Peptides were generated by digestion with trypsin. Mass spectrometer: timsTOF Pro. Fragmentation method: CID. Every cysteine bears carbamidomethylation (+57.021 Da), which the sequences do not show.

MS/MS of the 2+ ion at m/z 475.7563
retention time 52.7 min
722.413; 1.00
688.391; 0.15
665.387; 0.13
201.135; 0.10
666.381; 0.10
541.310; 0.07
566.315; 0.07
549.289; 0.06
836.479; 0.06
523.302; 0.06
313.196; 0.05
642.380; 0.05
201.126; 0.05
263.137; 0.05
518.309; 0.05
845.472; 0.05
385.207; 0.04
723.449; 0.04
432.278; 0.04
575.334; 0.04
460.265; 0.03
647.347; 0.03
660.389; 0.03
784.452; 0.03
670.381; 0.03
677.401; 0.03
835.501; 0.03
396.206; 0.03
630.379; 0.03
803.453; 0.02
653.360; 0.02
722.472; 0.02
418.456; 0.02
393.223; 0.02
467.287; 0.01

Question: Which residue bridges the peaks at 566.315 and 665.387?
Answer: The gap comes to 99.072. The residue that fits is valine (V), residue mass 99.068.

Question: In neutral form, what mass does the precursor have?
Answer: It is 949.498 Da, since (m/z − 1.00728) × 2 gives that value.

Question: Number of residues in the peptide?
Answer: The peptide is 8 residues long.

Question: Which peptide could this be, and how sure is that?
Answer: DLGVRFPF [secure, 99%]

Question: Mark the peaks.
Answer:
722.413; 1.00 y6
688.391; 0.15 b6
665.387; 0.13 y5
201.135; 0.10 unassigned
666.381; 0.10 unassigned
541.310; 0.07 b5
566.315; 0.07 y4
549.289; 0.06 y4-17
836.479; 0.06 unassigned
523.302; 0.06 b5-18
313.196; 0.05 unassigned
642.380; 0.05 unassigned
201.126; 0.05 a2
263.137; 0.05 y2
518.309; 0.05 unassigned
845.472; 0.05 unassigned
385.207; 0.04 b4
723.449; 0.04 unassigned
432.278; 0.04 unassigned
575.334; 0.04 unassigned
460.265; 0.03 unassigned
647.347; 0.03 unassigned
660.389; 0.03 a6
784.452; 0.03 unassigned
670.381; 0.03 b6-18
677.401; 0.03 unassigned
835.501; 0.03 y7
396.206; 0.03 unassigned
630.379; 0.03 unassigned
803.453; 0.02 unassigned
653.360; 0.02 unassigned
722.472; 0.02 unassigned
418.456; 0.02 unassigned
393.223; 0.02 b7^2
467.287; 0.01 unassigned

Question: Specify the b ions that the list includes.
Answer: b4, b5, b6 and b7.